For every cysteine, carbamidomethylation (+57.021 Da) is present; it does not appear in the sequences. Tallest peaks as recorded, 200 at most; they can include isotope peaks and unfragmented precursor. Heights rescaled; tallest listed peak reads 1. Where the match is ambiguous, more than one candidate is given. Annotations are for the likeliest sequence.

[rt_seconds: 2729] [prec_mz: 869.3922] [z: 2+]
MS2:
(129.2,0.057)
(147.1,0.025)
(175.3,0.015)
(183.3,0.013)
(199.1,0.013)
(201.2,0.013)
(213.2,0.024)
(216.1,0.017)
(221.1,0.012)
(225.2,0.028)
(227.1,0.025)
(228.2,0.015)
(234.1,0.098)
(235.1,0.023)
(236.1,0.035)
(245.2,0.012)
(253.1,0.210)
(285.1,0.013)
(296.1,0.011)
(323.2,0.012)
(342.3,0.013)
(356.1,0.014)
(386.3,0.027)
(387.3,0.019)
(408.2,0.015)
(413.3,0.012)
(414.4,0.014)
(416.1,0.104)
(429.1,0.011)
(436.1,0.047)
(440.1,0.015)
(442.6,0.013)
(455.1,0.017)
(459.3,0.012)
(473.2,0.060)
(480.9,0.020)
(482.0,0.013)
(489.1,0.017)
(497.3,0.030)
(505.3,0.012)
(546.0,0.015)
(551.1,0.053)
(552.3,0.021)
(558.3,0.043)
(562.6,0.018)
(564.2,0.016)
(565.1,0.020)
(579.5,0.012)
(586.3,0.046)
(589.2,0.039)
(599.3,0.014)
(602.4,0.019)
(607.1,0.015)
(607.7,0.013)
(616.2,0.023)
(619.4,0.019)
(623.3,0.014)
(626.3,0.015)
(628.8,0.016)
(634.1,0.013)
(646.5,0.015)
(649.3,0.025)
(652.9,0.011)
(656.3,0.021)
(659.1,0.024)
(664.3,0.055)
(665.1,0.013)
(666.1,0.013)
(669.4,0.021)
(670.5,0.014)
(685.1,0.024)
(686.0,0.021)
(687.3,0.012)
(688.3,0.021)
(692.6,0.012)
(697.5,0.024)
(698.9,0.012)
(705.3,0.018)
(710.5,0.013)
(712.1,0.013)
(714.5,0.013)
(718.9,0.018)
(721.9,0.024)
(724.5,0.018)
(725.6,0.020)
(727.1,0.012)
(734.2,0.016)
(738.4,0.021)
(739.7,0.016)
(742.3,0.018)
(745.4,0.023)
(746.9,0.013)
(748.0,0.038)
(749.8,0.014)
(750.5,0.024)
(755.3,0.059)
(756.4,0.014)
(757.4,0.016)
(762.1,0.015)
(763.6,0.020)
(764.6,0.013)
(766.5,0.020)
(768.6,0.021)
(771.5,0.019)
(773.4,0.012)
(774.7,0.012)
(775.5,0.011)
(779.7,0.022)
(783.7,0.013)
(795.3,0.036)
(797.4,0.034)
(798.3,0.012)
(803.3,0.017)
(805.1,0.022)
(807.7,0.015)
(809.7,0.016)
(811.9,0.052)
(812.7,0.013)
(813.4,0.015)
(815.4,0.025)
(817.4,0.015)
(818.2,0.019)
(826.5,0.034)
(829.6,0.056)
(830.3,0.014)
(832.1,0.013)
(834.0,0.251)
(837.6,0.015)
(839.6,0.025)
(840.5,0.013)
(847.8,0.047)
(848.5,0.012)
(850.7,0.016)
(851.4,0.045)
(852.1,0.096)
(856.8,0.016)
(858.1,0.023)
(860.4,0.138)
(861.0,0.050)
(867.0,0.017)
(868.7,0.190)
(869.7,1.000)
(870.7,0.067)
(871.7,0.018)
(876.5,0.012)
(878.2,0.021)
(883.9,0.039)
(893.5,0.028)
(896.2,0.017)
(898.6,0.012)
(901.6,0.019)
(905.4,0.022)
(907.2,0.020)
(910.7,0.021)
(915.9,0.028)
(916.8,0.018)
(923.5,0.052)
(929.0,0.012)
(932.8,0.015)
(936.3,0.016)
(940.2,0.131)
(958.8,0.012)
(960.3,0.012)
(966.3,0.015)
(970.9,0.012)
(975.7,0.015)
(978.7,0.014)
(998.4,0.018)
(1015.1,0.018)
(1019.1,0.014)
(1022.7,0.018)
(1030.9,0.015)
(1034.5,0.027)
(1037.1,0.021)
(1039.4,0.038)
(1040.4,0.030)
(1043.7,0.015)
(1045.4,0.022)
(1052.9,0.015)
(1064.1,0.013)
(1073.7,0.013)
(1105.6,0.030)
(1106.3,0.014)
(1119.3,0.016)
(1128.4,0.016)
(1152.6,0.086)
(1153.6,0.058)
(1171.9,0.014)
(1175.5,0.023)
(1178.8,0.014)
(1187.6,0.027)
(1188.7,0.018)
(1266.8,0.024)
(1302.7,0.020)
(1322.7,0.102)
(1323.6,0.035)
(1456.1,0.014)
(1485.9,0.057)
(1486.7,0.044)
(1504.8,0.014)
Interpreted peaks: y1 +K (147.1) | y2 +S (234.1) | y4 +SD (436.1) | y5 +D (551.1) | y6 +I (664.3) | y8 +CV (923.5) | y10 +TQ (1152.6) | y12 +GL (1322.7) | y13 +Y (1485.9) | y14(2+) +H (811.9) | b2 +DH (253.1) | b3 +Y (416.1) | b4 +G (473.2) | b5 +L (586.3) | b6 +T (687.3) | b7 +Q (815.4) | b10 +CVI (1187.6) | b11 +D (1302.7) | y1-H2O (129.2) | y7-H2O (745.4) | y8-H2O (905.4) | y9-NH3 (1034.5) | b6-H2O (669.4) | b7-H2O (797.4) | a2 (225.2) | a5 (558.3) | precursor-H2O(2+) (860.4) | y5 13C (552.3) | b7-H2O 13C (798.3) | y10 13C (1153.6) | b10 13C (1188.7) | y12 13C (1323.6)
Best match: DHYGLTQCVIDSDSK, confident, 99%
Molecular formula: C72H112N20O28S
Calculated monoisotopic mass: 1736.7676 Da
Mass error: +1.3 ppm
Share of listed intensity explained: 26%
Bonds covered: 12 of 14
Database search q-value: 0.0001
Residues whose order the peaks leave open: C8-V9, S12-D13

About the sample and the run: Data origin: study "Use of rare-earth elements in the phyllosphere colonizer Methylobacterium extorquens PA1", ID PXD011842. Taxonomy: Methylorubrum extorquens PA1. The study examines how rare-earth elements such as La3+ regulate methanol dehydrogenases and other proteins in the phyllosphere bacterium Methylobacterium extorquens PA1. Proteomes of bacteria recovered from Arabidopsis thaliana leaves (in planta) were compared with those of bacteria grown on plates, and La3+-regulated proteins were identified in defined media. Experimental condition: strain: PA1; material: bacterial cells; setting: in planta (Arabidopsis thaliana phyllosphere). The sample was digested using trypsin. The measurements used Orbitrap Fusion as the mass spectrometer and HCD for fragmentation. Fragments were measured at unit resolution, so match them within 0.5 m/z.